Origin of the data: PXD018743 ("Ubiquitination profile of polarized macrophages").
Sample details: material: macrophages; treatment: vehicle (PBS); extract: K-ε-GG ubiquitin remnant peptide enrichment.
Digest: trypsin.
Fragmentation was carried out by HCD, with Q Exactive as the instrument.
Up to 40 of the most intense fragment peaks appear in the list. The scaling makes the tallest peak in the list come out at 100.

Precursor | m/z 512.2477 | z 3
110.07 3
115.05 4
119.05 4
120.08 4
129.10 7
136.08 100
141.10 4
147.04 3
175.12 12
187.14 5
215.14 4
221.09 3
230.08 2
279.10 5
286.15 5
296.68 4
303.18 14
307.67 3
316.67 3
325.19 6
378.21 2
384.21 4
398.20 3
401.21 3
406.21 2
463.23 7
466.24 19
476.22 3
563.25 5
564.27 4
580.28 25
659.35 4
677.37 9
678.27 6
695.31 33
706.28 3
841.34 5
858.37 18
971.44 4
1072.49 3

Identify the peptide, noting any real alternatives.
{"YGK[GG]TLYDNYQR": "99%"}

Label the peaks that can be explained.
| m/z | ion |
|---|---|
| 136.08 | imm(Y) |
| 695.31 | y_5 |
| 580.28 | y_4 |
| 466.24 | y_3 |
| 858.37 | y_6 |
| 303.18 | y_2 |
| 175.12 | y_1 |
| 463.23 | b_3 |
| 286.15 | y_2-17 |
| 841.34 | y_6-17 |
| 187.14 | int(TL-28) |
| 279.10 | int(YD) |
| 563.25 | y_4-17 |
| 564.27 | b_4 |
| 215.14 | int(TL) |
| 659.35 | b_5-18 |
| 221.09 | b_2 |
| 401.21 | int(GK[GG]T) |
| 230.08 | int(DN) |

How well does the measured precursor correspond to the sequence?
Theoretical m/z 512.2477; mass error 0.0 ppm.

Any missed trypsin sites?
No, none.